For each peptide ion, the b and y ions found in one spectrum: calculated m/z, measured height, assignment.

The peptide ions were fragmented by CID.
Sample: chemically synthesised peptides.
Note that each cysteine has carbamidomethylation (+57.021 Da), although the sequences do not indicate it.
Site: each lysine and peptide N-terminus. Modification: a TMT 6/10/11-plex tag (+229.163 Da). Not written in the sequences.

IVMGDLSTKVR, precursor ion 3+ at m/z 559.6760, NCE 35
175.119 10 y1
343.254 30 b1
410.266 10 y5(2+)
442.323 30 b2
466.808 999 y6(2+)
573.363 20 b3
618.353 20 y9(2+)
630.385 20 b4
667.887 80 y10(2+)
702.420 40 b9(2+)
745.412 360 b5
751.954 100 b10(2+)

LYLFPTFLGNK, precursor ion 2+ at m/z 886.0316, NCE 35
343.254 120 b1
376.276 40 y1
490.319 20 y2
506.318 310 b2
547.340 140 y3
619.402 509 b3
660.424 90 y4
766.470 609 b4
807.493 80 y5
863.523 20 b5
908.540 50 y6
964.570 30 b6
1005.593 999 y7
1111.639 50 b7
1152.661 410 y8
1224.723 70 b8
1265.745 170 y9
1281.745 20 b9
1395.787 30 b10
1428.809 180 y10

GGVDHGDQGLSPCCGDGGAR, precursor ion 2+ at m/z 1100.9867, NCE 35
344.213 20 b2
360.199 320 y4
443.282 30 b3
475.226 30 y5
532.247 20 y6
558.308 799 b4
626.810 10 b11(2+)
667.782 30 y13(2+)
675.336 30 b12(2+)
692.278 30 y7
695.367 80 b5
752.389 100 b6
753.807 40 y15(2+)
755.351 20 b13(2+)
822.336 50 y16(2+)
852.309 20 y8
867.416 999 b7
879.850 20 y17(2+)
921.391 90 b16(2+)
929.384 40 y18(2+)
949.361 210 y9
949.902 50 b17(2+)
978.412 60 b18(2+)
995.474 80 b8
1013.931 60 b19(2+)
1036.393 490 y10
1052.496 190 b9
1149.478 10 y11
1165.580 140 b10
1206.499 110 y12
1252.612 140 b11
1334.558 450 y13
1449.585 20 y14
1506.606 40 y15
1643.665 639 y16
1758.692 20 y17
1841.774 559 b16
1857.760 20 y18

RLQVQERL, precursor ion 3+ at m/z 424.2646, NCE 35
288.203 20 y2
386.271 999 b1
492.295 70 b6(2+)
545.304 30 y4
644.373 10 y5

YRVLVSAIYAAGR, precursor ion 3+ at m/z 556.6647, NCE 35
175.119 97 y1
232.140 24 y2
269.143 37 y5(2+)
275.171 171 b2(2+)
303.178 97 y3
324.705 73 b3(2+)
325.685 24 y6(2+)
361.203 12 y7(2+)
374.215 292 y4
381.247 134 b4(2+)
393.234 37 b1
404.719 24 y8(2+)
430.781 122 b5(2+)
454.253 61 y9(2+)
474.297 341 b6(2+)
509.816 500 b7(2+)
510.795 292 y10(2+)
537.278 999 y5
549.335 24 b2
560.330 49 y11(2+)
566.358 366 b8(2+)
638.380 61 y12(2+)
647.890 426 b9(2+)
648.403 366 b3
650.362 280 y6
683.408 426 b10(2+)
718.927 378 b11(2+)
721.399 219 y7
747.438 353 b12(2+)
761.487 49 b4
808.431 292 y8
860.556 37 b5
907.500 73 y9
947.588 37 b6
1018.625 85 b7
1020.584 49 y10
1119.652 37 y11
1131.709 73 b8

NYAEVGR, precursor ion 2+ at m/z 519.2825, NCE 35
175.119 130 y1
230.629 110 y4(2+)
232.140 20 y2
331.209 759 y3
344.213 150 b1
460.251 40 y4
507.276 110 b2
531.289 100 y5
578.314 220 b3
694.352 160 y6
707.356 999 b4
806.425 260 b5
863.446 220 b6